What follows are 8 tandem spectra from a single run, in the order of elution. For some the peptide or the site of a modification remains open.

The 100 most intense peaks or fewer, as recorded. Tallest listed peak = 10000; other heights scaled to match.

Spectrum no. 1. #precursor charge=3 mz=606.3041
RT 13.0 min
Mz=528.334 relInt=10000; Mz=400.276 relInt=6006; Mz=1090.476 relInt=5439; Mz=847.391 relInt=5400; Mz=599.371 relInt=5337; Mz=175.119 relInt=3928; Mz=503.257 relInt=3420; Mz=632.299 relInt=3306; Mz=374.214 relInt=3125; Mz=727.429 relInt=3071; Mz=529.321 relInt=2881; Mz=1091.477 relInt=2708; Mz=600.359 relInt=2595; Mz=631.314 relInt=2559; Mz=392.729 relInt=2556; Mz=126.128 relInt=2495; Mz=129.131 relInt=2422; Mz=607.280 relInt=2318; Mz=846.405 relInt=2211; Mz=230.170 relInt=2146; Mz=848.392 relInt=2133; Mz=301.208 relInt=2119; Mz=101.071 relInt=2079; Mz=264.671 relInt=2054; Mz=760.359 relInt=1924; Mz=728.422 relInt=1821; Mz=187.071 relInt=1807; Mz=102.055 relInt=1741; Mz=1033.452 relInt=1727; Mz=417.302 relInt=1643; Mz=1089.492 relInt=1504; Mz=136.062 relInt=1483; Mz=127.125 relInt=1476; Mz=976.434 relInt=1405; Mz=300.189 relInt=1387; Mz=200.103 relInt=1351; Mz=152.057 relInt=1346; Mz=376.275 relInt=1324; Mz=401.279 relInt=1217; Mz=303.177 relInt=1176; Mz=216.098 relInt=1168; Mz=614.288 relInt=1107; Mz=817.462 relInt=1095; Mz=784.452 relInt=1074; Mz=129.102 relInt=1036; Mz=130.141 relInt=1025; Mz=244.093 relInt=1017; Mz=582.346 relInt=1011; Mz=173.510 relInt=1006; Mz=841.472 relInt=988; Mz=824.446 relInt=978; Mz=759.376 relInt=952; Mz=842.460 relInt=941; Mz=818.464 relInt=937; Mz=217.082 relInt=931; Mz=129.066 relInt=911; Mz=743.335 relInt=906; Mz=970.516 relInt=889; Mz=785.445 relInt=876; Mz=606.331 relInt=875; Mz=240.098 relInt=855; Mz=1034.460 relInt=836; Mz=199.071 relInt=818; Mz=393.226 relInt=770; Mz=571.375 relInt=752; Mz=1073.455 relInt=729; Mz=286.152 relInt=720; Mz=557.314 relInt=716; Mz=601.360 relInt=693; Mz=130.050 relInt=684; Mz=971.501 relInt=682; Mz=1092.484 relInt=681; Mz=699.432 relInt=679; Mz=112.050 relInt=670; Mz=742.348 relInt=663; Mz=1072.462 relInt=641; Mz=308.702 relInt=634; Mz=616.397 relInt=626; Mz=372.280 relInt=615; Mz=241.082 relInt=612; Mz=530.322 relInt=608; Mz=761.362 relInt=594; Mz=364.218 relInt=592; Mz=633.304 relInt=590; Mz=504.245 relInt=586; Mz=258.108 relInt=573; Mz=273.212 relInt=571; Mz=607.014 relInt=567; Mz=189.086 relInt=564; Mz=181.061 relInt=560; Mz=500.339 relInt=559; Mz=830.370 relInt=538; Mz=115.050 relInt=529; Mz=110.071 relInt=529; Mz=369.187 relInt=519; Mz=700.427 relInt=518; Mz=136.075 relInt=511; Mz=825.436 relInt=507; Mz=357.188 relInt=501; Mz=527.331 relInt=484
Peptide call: [TMT6plex]-AVQAQGGESQQ[Deamidated]EAQR (70%); [TMT6plex]-AVQAQGGESQ[Deamidated]QEAQR (30%)
The site of the modification is ambiguous.
Annotated peaks, assuming the first:
  175.12 y1
  303.18 y2
  374.21 y3
  503.26 y4
  632.30 y5
  760.36 y6
  847.39 y7
  976.43 y8
  1033.45 y9
  1090.48 y10
  301.21 b1
  400.28 b2
  528.33 b3
  599.37 b4
  727.43 b5
  784.45 b6
  841.47 b7
  970.52 b8
  286.15 y2-NH3
  357.19 y3-NH3
  614.29 y5-H2O
  742.35 y6-H2O
  743.34 y6-NH3
  830.37 y7-NH3
  1072.46 y10-H2O
  1073.46 y10-NH3
  582.35 b4-NH3
  824.45 b7-NH3
  273.21 a1
  372.28 a2
  500.34 a3
  571.38 a4
  699.43 a5
  115.05 int(GG)
  187.07 int(GE)
  189.09 int(ES-CO)
  199.07 int(ES-H2O)
  200.10 int(QA)
  216.10 int(SQ)
  217.08 int(ES)
  244.09 int(GGE)
  258.11 int(QQ[Deamidated])
  101.07 imm Q
  102.06 imm E
  230.17 intact tag
  126.13 reporter
  127.13 reporter
  129.13 reporter
  130.14 reporter
  401.28 b2 iso1
  633.30 y5 iso1
  761.36 y6 iso1
  848.39 y7 iso1
  1034.46 y9 iso1
  1091.48 y10 iso1
  1092.48 y10 iso2

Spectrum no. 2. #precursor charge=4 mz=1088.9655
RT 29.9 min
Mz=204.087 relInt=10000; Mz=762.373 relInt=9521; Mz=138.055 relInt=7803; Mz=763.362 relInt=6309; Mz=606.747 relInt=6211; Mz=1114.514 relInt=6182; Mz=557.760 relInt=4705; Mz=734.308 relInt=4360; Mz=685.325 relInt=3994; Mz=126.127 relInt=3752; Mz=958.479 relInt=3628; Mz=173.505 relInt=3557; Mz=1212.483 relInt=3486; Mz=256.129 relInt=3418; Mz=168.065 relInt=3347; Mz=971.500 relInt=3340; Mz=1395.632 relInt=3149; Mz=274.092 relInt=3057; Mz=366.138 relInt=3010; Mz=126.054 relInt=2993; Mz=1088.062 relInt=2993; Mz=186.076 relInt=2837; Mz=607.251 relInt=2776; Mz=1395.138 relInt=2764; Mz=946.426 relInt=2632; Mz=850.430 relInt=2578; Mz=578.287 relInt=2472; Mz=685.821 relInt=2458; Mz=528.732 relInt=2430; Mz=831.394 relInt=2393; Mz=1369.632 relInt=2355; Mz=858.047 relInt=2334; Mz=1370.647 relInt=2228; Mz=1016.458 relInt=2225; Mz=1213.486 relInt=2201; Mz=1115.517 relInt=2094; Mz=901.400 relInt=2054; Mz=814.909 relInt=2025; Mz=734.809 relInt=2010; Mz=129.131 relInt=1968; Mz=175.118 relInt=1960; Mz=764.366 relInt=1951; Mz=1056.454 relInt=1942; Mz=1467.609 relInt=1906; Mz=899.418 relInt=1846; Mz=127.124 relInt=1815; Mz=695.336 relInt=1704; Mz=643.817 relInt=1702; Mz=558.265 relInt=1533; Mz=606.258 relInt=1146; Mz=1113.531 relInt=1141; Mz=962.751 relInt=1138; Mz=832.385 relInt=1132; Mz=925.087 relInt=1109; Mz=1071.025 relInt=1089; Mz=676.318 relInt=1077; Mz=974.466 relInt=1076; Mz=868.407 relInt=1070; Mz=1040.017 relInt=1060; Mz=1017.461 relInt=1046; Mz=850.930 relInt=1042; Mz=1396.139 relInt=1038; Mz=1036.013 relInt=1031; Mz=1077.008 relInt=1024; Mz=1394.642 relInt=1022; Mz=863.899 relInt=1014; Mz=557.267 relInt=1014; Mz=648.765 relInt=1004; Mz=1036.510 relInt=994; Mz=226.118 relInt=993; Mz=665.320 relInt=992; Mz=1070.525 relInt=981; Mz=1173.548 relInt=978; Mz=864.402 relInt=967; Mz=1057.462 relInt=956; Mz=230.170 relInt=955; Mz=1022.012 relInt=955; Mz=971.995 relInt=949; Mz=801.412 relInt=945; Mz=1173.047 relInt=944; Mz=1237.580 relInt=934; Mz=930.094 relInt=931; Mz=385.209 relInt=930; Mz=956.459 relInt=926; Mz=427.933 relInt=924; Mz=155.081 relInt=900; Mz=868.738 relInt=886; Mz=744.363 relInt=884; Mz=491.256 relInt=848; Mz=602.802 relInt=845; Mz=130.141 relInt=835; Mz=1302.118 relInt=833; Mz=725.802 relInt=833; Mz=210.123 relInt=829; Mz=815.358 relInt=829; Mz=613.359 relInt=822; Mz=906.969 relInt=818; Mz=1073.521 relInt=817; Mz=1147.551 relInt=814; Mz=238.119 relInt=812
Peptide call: [TMT6plex]-T[Phospho]RGSETDGRDQTIALEEC[Carbamidomethyl]NQEGEPGTPAN[Deamidated]S[Phospho]PSSTSQR (90%)
Matched intensity: 59%
Annotated peaks:
  175.12 y1
  491.26 y4
  578.29 y5
  665.32 y6
  762.37 y7
  1212.48 y11
  606.75 y11++
  1467.61 y14
  734.31 y14++
  1056.45 b7
  528.73 b7++
  863.90 b13++
  899.42 b14++
  962.75 b23+++
  744.36 y7-H2O
  831.39 y8-H3PO4
  946.43 y9-H3PO4
  1114.51 y11-H3PO4
  557.76 y11-H3PO4++
  1369.63 y14-H3PO4
  685.33 y14-H3PO4++
  613.36 b4-H3PO4
  958.48 b7-H3PO4
  643.82 b10-H3PO4++
  814.91 b13-H3PO4++
  850.43 b14-H3PO4++
  906.97 b15-H3PO4++
  971.50 b16-H3PO4++
  1036.01 b17-H3PO4++
  1173.05 b19-H3PO4++
  1394.64 b23-H3PO4++
  155.08 int(PG)
  238.12 int(PGT-H2O)
  256.13 int(PGT)
  230.17 intact tag
  126.13 reporter
  127.12 reporter
  129.13 reporter
  130.14 reporter
  558.27 y11-H3PO4++ iso1
  607.25 y11++ iso1
  685.82 y14-H3PO4++ iso1
  734.81 y14++ iso1
  850.93 b14-H3PO4++ iso1
  864.40 b13++ iso1
  972.00 b16-H3PO4++ iso1
  1036.51 b17-H3PO4++ iso1
  1057.46 b7 iso1
  1115.52 y11-H3PO4 iso1
  1173.55 b19-H3PO4++ iso1
  1213.49 y11 iso1
  1370.65 y14-H3PO4 iso1
  1395.14 b23-H3PO4++ iso1
  1395.63 b23-H3PO4++ iso2
  1396.14 b23-H3PO4++ iso3

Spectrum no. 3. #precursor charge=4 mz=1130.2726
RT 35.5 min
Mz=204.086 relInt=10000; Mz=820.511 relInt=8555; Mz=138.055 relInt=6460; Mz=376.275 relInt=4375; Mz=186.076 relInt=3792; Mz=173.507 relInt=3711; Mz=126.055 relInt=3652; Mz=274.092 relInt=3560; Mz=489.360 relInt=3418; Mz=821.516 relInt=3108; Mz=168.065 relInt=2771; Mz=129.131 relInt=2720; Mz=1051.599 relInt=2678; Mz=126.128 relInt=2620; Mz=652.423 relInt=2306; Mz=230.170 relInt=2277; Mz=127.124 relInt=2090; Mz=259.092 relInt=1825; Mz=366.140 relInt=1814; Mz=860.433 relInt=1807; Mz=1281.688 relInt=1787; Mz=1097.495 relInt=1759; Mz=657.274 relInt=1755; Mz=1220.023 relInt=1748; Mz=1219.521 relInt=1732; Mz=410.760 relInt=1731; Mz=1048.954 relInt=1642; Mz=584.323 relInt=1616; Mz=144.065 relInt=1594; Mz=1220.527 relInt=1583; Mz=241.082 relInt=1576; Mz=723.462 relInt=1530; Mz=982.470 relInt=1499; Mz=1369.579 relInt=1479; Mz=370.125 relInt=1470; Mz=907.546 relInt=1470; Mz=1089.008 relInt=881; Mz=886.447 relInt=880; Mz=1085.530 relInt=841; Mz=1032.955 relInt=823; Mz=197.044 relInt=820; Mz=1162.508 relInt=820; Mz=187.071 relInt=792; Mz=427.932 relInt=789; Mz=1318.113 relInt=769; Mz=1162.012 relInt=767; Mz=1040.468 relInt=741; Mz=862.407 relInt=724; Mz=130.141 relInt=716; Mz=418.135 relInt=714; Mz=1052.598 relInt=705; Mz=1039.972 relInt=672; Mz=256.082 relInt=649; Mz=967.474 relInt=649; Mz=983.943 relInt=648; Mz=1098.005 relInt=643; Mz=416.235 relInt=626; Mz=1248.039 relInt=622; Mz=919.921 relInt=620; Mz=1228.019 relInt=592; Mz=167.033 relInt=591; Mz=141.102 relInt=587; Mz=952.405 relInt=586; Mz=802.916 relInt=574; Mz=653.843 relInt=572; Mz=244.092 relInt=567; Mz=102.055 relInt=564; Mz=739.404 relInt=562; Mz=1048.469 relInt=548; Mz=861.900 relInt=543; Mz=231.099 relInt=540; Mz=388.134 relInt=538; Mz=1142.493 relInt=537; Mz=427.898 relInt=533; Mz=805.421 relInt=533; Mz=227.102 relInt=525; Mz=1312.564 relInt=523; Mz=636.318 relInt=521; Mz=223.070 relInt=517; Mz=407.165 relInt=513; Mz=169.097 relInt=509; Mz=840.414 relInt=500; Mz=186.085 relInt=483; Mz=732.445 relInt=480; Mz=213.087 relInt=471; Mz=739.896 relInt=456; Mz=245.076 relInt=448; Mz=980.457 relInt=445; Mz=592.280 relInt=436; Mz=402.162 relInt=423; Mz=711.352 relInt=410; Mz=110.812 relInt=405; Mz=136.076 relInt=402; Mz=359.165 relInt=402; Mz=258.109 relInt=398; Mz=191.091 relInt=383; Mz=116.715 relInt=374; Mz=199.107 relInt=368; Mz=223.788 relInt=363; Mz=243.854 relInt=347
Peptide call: TRNEFVQK[TMT6plex]GEADDEDDDEDGQDNQGTVTEGSSPAYLK[TMT6plex] (90%)
Matched intensity: 44%
Annotated peaks:
  376.28 y1
  489.36 y2
  652.42 y3
  723.46 y4
  820.51 y5
  410.76 y5++
  907.55 y6
  1051.60 y8
  1281.69 y10
  802.92 b12++
  860.43 b13++
  982.47 b15++
  1039.97 b16++
  1097.50 b17++
  1162.01 b18++
  1219.52 b19++
  1248.04 b20++
  1369.58 b22++
  258.11 int(GEA)
  102.06 imm E
  136.08 imm Y
  230.17 intact tag
  126.13 reporter
  127.12 reporter
  129.13 reporter
  130.14 reporter
  821.52 y5 iso1
  1040.47 b16++ iso1
  1052.60 y8 iso1
  1098.01 b17++ iso1
  1162.51 b18++ iso1
  1220.02 b19++ iso1
  1220.53 b19++ iso2

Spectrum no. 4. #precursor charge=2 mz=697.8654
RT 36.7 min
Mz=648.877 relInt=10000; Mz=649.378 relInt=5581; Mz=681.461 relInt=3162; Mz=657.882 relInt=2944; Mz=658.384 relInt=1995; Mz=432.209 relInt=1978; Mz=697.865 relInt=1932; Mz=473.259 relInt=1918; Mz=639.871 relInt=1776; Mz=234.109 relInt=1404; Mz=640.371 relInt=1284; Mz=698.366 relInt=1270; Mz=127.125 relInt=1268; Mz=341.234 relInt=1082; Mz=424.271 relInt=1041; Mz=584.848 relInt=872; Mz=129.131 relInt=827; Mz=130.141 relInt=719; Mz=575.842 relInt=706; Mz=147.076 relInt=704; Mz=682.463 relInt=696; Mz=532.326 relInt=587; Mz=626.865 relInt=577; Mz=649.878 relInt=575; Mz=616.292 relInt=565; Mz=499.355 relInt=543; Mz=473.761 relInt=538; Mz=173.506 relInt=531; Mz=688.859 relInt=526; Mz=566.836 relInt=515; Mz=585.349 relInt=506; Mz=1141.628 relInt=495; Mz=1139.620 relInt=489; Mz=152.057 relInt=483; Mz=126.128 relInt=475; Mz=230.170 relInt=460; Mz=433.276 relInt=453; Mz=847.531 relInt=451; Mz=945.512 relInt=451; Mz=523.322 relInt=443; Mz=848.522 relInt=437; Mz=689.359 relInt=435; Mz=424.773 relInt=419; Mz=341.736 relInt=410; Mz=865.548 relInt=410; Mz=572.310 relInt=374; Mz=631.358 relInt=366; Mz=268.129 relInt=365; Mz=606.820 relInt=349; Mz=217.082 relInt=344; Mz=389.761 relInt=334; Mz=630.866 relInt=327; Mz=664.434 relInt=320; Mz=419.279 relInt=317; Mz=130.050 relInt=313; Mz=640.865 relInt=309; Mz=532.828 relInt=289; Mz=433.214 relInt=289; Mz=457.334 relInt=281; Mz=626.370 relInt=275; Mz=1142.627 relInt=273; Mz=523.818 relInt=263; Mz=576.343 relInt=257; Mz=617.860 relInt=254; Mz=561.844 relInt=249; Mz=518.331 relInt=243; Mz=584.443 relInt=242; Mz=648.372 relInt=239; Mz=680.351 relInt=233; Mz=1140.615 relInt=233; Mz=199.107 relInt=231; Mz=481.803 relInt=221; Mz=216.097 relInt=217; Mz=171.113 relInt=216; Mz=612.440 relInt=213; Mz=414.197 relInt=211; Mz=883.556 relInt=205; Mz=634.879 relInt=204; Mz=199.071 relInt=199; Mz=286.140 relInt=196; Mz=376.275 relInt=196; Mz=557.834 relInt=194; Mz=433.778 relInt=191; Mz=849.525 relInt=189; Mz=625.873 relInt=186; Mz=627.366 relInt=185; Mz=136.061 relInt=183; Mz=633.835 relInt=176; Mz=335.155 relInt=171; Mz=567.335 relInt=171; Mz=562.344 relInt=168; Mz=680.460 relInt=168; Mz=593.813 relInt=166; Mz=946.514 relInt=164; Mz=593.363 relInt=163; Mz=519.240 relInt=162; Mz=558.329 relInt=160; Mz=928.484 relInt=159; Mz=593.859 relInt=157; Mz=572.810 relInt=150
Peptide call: [TMT6plex]-LRLS[Phospho]PSPTSQ (99%)
Matched intensity: 63%
Annotated peaks:
  147.08 y1
  234.11 y2
  335.16 y3
  432.21 y4
  519.24 y5
  616.29 y6
  499.36 b2
  612.44 b3
  216.10 y2-H2O
  217.08 y2-NH3
  414.20 y4-H2O
  681.46 b4-H3PO4
  389.76 b5-H3PO4++
  865.55 b6-H3PO4
  945.51 b6-H2O
  433.28 b6-H3PO4++
  473.26 b6-H2O++
  481.80 b7-H3PO4++
  532.33 b8-H3PO4++
  572.31 b8-H2O++
  575.84 b9-H3PO4++
  584.44 a3
  648.88 precursor-H3PO4++
  688.86 precursor-H2O++
  697.87 precursor++
  171.11 int(PT-CO)
  199.11 int(PT)
  268.13 int(SPT-H2O)
  286.14 int(SPT)
  230.17 intact tag
  126.13 reporter
  127.13 reporter
  129.13 reporter
  130.14 reporter
  433.21 y4 iso1
  433.78 b6-H3PO4++ iso1
  473.76 b6-H2O++ iso1
  532.83 b8-H3PO4++ iso1
  572.81 b8-H2O++ iso1
  576.34 b9-H3PO4++ iso1
  649.38 precursor-H3PO4++ iso1
  649.88 precursor-H3PO4++ iso2
  682.46 b4-H3PO4 iso1
  689.36 precursor-H2O++ iso1
  698.37 precursor++ iso1
  946.51 b6-H2O iso1

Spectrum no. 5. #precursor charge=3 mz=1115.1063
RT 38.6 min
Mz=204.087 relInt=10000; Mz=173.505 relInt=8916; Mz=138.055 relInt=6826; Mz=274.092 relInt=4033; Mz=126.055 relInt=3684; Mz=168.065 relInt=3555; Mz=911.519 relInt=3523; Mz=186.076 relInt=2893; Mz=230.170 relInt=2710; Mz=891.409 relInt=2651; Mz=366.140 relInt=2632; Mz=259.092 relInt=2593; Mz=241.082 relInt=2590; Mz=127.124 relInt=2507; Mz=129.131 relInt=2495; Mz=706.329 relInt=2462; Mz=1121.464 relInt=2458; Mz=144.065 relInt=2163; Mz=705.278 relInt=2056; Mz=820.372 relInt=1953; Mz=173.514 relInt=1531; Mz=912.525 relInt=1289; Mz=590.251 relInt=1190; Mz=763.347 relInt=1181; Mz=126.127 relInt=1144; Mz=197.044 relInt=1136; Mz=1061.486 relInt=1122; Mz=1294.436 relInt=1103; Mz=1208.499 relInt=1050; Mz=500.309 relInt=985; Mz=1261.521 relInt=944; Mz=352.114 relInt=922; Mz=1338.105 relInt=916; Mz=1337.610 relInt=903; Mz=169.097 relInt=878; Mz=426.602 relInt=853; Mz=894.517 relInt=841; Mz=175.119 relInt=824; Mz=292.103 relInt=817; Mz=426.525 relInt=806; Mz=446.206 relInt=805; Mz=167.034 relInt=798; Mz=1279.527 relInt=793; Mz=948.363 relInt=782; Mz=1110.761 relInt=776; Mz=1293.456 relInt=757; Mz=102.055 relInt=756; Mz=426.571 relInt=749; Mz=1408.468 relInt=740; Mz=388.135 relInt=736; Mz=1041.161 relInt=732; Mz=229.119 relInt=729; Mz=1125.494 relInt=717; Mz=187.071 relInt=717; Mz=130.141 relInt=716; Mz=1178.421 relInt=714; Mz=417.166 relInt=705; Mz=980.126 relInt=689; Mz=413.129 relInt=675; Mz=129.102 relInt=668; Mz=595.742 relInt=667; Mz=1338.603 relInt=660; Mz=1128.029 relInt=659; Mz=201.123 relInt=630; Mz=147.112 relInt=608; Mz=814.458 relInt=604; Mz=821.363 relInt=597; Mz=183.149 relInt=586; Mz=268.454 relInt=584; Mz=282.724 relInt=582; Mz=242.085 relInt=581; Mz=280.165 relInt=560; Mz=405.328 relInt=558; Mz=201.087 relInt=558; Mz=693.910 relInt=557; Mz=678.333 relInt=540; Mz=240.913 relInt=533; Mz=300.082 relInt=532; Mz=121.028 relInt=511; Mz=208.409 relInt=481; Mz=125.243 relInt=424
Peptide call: [TMT6plex]-MESEGGADDSAEEGDLLDDDDNEDRGDDQ (90%)
Matched intensity: 26%
Annotated peaks:
  590.25 y5
  705.28 y6
  948.36 y8
  1178.42 y10
  1293.46 y11
  1408.47 y12
  706.33 b4
  763.35 b5
  820.37 b6
  891.41 b7
  1121.46 b9
  1208.50 b10
  1279.53 b11
  1261.52 b11-H2O
  678.33 a4
  102.06 imm E
  230.17 intact tag
  126.13 reporter
  127.12 reporter
  129.13 reporter
  130.14 reporter

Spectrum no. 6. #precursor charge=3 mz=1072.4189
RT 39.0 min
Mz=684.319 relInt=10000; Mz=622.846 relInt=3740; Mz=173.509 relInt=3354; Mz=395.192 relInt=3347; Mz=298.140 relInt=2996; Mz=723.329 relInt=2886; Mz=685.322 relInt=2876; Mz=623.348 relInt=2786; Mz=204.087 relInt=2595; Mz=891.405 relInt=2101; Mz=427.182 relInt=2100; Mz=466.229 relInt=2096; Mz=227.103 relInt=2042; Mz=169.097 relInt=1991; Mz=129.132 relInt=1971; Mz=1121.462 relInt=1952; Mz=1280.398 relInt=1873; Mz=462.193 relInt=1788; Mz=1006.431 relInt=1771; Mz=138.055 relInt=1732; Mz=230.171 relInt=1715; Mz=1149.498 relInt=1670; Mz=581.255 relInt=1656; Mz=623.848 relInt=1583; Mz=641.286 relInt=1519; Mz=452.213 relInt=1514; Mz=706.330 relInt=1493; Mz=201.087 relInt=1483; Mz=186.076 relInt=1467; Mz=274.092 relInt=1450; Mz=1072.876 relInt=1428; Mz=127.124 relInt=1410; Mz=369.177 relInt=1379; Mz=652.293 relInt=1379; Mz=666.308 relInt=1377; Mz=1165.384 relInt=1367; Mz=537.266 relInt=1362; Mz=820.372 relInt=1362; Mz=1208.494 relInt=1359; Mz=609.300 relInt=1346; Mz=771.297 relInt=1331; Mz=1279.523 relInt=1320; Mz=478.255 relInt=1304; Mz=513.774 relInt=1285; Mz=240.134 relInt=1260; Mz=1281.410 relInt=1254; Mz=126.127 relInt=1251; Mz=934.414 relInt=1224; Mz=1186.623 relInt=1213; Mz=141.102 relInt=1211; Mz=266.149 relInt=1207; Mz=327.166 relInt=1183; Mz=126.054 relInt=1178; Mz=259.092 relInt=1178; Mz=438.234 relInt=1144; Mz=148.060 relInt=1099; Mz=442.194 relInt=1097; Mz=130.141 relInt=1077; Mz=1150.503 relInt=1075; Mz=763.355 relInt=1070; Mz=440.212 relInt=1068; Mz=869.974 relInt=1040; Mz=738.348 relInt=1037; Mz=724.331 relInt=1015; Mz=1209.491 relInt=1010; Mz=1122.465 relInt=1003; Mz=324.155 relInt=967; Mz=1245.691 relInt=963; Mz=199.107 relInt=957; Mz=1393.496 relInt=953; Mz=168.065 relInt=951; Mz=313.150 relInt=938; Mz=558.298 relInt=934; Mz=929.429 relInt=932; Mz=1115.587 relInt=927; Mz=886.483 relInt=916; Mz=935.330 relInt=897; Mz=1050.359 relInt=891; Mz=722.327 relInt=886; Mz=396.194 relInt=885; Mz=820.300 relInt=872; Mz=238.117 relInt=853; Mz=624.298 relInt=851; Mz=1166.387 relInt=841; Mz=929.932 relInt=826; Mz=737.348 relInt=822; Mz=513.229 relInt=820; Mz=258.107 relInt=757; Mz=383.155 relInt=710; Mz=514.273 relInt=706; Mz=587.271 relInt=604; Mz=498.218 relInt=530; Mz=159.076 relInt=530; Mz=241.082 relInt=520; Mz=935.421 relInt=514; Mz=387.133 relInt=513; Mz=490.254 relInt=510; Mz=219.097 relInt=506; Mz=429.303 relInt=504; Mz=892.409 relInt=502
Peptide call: [TMT6plex]-MESEGGADDSAEEGDLLDDDDNEDRGDD (99%)
Matched intensity: 24%
Annotated peaks:
  462.19 y4
  820.30 y7
  935.33 y8
  1050.36 y9
  1165.38 y10
  1280.40 y11
  1393.50 y12
  490.25 b2
  706.33 b4
  763.36 b5
  820.37 b6
  891.41 b7
  1006.43 b8
  1121.46 b9
  1208.49 b10
  1279.52 b11
  230.17 intact tag
  126.13 reporter
  127.12 reporter
  129.13 reporter
  130.14 reporter
  892.41 b7 iso1
  1122.47 b9 iso1
  1166.39 y10 iso1
  1209.49 b10 iso1
  1281.41 y11 iso1

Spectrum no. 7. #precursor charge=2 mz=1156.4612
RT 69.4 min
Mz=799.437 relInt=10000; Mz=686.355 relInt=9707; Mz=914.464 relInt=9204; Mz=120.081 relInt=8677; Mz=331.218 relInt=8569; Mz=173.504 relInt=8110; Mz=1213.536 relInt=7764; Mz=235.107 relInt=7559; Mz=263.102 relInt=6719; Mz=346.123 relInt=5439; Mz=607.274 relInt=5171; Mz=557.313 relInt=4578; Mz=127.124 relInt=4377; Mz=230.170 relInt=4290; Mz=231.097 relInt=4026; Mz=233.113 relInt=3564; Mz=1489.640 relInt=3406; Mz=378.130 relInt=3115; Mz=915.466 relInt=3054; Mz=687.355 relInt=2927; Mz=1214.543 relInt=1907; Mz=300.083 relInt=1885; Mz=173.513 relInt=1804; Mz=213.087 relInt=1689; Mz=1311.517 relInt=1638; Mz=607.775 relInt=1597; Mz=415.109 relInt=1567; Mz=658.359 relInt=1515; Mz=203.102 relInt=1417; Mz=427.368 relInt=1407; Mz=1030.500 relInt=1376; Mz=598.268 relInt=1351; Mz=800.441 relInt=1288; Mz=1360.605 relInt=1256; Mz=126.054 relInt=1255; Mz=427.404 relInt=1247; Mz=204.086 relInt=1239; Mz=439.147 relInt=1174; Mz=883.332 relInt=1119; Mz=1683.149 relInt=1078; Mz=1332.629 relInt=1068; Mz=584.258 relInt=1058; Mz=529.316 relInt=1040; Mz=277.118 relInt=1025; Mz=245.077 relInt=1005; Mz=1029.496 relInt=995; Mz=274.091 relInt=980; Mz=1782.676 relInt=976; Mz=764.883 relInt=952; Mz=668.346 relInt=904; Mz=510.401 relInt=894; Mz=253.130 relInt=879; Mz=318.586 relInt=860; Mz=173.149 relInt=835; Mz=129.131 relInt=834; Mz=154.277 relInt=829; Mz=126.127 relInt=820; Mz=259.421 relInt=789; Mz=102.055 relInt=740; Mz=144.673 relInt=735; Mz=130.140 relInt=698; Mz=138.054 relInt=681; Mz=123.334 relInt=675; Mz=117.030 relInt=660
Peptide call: [TMT6plex]-TPEELDDS[Phospho]DFETEDFDV (99%)
Matched intensity: 75%
Annotated peaks:
  233.11 y2
  331.22 b1
  557.31 b3
  686.36 b4
  799.44 b5
  914.46 b6
  1029.50 b7
  1311.52 b9
  668.35 b4-H2O
  1213.54 b9-H3PO4
  1360.61 b10-H3PO4
  1489.64 b11-H3PO4
  529.32 a3
  658.36 a4
  203.10 int(ET-CO)
  213.09 int(ET-H2O)
  231.10 int(ET)
  235.11 int(DF-CO)
  245.08 int(ED)
  263.10 int(DF)
  277.12 int(FE)
  346.12 int(TED)
  378.13 int(DFD)
  584.26 int(PEELD)
  102.06 imm E
  120.08 imm F
  230.17 intact tag
  126.13 reporter
  127.12 reporter
  129.13 reporter
  130.14 reporter
  687.36 b4 iso1
  800.44 b5 iso1
  915.47 b6 iso1
  1214.54 b9-H3PO4 iso1

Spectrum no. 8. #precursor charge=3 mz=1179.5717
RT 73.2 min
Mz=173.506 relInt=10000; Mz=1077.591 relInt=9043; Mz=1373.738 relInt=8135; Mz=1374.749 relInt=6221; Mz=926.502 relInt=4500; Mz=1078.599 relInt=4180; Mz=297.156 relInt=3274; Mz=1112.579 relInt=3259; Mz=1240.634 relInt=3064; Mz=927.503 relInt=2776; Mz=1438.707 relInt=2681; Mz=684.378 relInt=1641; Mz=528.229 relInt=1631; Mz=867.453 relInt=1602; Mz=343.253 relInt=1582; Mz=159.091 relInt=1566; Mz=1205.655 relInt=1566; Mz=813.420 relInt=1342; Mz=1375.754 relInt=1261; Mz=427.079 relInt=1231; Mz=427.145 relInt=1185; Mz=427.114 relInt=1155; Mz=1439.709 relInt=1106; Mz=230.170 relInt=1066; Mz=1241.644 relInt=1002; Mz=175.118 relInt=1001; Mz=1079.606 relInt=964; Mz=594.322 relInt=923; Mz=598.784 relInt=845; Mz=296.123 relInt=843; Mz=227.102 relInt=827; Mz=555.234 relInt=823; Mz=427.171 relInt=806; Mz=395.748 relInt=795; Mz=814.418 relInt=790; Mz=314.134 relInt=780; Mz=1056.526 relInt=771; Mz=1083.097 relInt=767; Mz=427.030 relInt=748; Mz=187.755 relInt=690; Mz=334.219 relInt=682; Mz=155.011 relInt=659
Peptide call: [TMT6plex]-IPEDEIWQS[Phospho]EPESVDVPAQPITTTFLER via the M+1 peak (60%); [TMT6plex]-IPEDEIWQSEPES[Phospho]VDVPAQPITTTFLER via the M+1 peak (30%)
The site of the modification is ambiguous.
Annotated peaks, assuming the first:
  175.12 y1
  867.45 y7
  1077.59 y9
  1205.66 y10
  1373.74 y12
  343.25 b1
  684.38 b4
  813.42 b5
  926.50 b6
  1112.58 b7
  1240.63 b8
  594.32 y10-H2O++
  1056.53 y19-NH3++
  1438.71 b10-H3PO4
  227.10 int(PE)
  296.12 int(PES-H2O)
  297.16 int(PAQ)
  314.13 int(PES)
  528.23 int(PESVD)
  159.09 imm W
  230.17 intact tag
  814.42 b5 iso1
  927.50 b6 iso1
  1078.60 y9 iso1
  1079.61 y9 iso2
  1241.64 b8 iso1
  1374.75 y12 iso1
  1375.75 y12 iso2
  1439.71 b10-H3PO4 iso1

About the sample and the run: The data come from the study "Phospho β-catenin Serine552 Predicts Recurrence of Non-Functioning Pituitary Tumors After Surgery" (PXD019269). Origin (species): Homo sapiens. Sample conditions: material: pituitary tumour tissue; clinical group: non-functioning pituitary tumour; extract: TiO2 phosphopeptide enrichment; tmt channels: non-invasive/non-recurrent (126), invasive (127, 129), recurrent (130); fraction: bRPLC fraction 8. The digestion used trypsin. Setup: LTQ Orbitrap, HCD.